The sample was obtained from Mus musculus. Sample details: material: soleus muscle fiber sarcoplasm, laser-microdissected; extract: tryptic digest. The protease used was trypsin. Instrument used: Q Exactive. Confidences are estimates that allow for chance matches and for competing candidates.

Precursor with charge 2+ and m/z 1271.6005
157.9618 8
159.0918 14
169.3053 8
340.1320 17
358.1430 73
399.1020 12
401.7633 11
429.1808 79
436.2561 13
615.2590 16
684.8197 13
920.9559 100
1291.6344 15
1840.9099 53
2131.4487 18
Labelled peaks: {"y17": 1840.91, "y17++": 920.96, "b3 +C(pyrocam)TL": 358.14, "b4 +A": 429.18, "b5 +W": 615.26, "b3-H2O": 340.13, "int. PPLQ": 436.26, "W immonium": 159.09}
Peptide call: C(pyrocam)TLAWSPPLQDGGSDISHYVVEK
Assignment confidence: toss-up, 40%
Precursor neutral mass: 2541.186 Da